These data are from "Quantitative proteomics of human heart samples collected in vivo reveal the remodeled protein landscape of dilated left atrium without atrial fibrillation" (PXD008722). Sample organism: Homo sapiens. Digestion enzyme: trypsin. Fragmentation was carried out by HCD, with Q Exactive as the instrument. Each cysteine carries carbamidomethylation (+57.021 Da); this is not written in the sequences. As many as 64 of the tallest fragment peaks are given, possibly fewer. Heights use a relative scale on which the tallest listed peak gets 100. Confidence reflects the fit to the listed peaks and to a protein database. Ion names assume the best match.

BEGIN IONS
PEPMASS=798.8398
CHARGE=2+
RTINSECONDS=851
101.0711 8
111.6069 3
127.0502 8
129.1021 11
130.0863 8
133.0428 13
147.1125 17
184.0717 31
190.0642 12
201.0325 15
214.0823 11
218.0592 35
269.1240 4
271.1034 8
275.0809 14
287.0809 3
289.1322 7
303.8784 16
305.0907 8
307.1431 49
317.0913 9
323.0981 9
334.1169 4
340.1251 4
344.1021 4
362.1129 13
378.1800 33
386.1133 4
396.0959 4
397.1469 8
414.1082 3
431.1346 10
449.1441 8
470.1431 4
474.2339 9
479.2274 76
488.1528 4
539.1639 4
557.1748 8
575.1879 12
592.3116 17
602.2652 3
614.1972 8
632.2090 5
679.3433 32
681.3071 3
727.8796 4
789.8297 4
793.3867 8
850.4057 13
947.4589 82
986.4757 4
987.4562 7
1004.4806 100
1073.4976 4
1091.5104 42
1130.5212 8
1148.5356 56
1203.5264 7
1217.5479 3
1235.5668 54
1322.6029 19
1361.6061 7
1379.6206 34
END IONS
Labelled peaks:
y10	1004.4806
y9	947.4589
y4	479.2274
y12	1148.5356
y13	1235.5668
y2	307.1431
y11	1091.5104
b2	218.0592
y15	1379.6206
y3	378.1800
y6	679.3433
y14	1322.6029
y5	592.3116
y1	147.1125
b3	275.0809
b4	362.1129
y8	850.4057
immonium C(cam)	133.0428
b7-H2O	575.1879
a2	190.0642
y1-H2O	129.1021
b5-H2O	431.1346
y9²⁺	474.2339
y7	793.3867
int CGS	305.0907
y1-NH3	130.0863
b5	449.1441
y12-H2O	1130.5212
y10-NH3	987.4562
y15-H2O	1361.6061
y2-H2O	289.1322
b8-H2O	632.2090
b6-H2O	488.1528
y11-H2O	1073.4976
a4	334.1169
int PGN	269.1240
precursor-H2O²⁺	789.8297
y10-H2O	986.4757
b4-H2O	344.1021
y15-H2O²⁺	681.3071
int CGS-H2O	287.0809
y13-H2O	1217.5479
Putative peptide: GCGSSGSGPGNSITACK
ID confidence: 0.99
Lower-ranked matches: nothing close
Molecular formula: C60H101N21O26S2
Theoretical neutral mass: 1595.6668 Da
Mass error: -1.1 ppm
Taxon: Homo sapiens
Measured neutral mass: 1595.665 Da
Stretches of unproven order: G1-C2